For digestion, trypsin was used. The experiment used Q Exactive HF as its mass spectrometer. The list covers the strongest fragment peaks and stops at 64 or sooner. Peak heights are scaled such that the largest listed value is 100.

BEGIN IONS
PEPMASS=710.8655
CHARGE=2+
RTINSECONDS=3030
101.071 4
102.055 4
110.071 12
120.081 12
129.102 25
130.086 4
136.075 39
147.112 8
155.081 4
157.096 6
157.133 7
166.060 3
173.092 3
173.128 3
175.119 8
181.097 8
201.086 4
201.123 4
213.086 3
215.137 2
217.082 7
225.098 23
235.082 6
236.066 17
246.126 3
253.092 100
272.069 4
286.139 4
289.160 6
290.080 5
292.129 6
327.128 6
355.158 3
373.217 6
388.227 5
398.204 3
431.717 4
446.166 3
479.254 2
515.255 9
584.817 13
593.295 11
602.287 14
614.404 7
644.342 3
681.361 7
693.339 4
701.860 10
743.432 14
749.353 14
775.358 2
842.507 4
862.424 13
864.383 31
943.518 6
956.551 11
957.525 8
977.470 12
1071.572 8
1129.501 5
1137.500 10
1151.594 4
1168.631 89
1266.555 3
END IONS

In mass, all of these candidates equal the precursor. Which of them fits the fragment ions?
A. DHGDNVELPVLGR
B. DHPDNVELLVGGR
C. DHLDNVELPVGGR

(B)

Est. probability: 99%
Peak assignments:
  102.055 imm. E
  110.071 imm. H
  175.119 y1
  213.086 int. PD
  225.098 a2
  235.082 b2-H2O
  253.092 b2
  289.160 y3
  327.128 int. PDN
  388.227 y4
  584.817 y11++
  614.404 y6
  644.342 y12-H2O++
  701.860 precursor-H2O++
  743.432 y7
  842.507 y8
  956.551 y9
  1071.572 y10
  1151.594 y11-NH3
  1168.631 y11
Likely interfering peptide: GVEC(+57.02)IDFSPNER/2 at m/z 711.82, with b2 157.096, b3 286.139, b4 446.166, y4 515.255, y5 602.287, y6 749.353, y7 864.383, y8 977.470, y9 1137.500